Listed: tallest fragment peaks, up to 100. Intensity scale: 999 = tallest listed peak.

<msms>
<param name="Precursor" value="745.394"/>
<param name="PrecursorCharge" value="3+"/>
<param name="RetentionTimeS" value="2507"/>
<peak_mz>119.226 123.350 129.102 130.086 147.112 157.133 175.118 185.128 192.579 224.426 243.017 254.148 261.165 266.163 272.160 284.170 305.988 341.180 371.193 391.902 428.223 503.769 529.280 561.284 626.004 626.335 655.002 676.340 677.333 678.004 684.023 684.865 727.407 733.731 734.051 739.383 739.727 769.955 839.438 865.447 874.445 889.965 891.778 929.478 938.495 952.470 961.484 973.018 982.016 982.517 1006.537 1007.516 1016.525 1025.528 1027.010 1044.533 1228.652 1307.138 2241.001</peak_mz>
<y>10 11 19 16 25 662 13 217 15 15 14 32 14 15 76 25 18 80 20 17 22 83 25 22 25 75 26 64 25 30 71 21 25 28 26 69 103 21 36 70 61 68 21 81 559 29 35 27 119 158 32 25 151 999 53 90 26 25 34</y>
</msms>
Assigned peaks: y1 (147.112) | y2 (284.170) | y4 (428.223) | y5 (529.280) | y6 (676.340) | y9 (1006.537) | y9++ (503.769) | y10++ (561.284) | y15++ (839.438) | y16++ (889.965) | y17++ (938.495) | y18++ (982.016) | y19++ (1025.528) | y19+++ (684.023) | b2 (185.128) | b3 (272.160) | b12 (1228.652) | b20++ (1044.533) | y1-H2O (129.102) | y1-NH3 (130.086) | y17-H2O++ (929.478) | y18-H2O++ (973.018) | y19-H2O++ (1016.525) | b3-H2O (254.148) | b4-H2O (341.180) | a2 (157.133) | parent-H2O+++ (739.383) | parent-NH3+++ (739.727) | y18++ iso1 (982.517)
Putative IDs:
* AISSPTVSRLTDTTKFTGSHK, 99%
PTMs: none
Backbone bonds with an ion: 12 of 20
Protein: Tubulin polymerization-promoting protein (TPPP, O94811)
Location: 157-177
Species: Homo sapiens

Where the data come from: Sample organism: Homo sapiens. The sample was digested using trypsin. Peptide fragmentation: HCD.